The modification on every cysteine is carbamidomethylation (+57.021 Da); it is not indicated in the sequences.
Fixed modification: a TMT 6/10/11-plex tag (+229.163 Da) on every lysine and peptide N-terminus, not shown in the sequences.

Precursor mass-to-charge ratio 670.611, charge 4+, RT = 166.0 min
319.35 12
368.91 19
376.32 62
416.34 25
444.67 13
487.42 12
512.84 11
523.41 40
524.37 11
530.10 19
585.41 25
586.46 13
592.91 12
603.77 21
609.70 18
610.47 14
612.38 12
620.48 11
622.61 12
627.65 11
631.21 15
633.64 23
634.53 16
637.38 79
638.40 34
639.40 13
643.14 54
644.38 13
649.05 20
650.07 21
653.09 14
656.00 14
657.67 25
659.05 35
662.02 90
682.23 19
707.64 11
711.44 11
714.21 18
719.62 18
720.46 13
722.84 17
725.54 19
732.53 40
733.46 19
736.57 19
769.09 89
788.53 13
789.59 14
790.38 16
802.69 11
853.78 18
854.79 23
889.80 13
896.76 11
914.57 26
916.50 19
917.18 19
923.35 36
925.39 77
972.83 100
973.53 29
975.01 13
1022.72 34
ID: GLQGFVGSTCPHICTVVNFK
Reliability: 99%
Chemical formula: C114[13C]8H193N29[15N]2O32S2
Monoisotopic mass: 2678.4078 Da
Explained intensity: 38%
Bond coverage: 10 of 19
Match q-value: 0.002
From protein: Constitutive coactivator of peroxisome proliferator-activated receptor gamma (FAM120B, Q96EK7)
Species: Homo sapiens
Assignments: 319.35: y3^2, 368.91: y4^2, 376.32: y1, 523.41: y2, 524.37: y2 isotope, 585.41: b4, 586.46: b4 isotope, 637.38: y3, 638.40: y3 isotope, 732.53: b5, 733.46: b5 isotope, 736.57: y4, 802.69: y11^2, 896.76: y13^2, 923.35: b15^2, 925.39: y14^2, 972.83: b16^2

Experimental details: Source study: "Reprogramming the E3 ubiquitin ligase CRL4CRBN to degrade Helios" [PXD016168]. Species sampled: Homo sapiens. Recorded for this sample: run type: fraction series; strain: Jurkat; material: cells; health: T-cell acute lymphoblastic leukemia cell line; time: 4 hours; tmt channels: vehicle (DMSO) x3, ALV1 1 µM, ALV2 1 µM; fraction: 11. The digest was prepared with trypsin. The mass spectrometer used was Orbitrap Fusion Lumos, with CID as the fragmentation method. Fragments were measured at unit resolution, so match them within 0.5 m/z.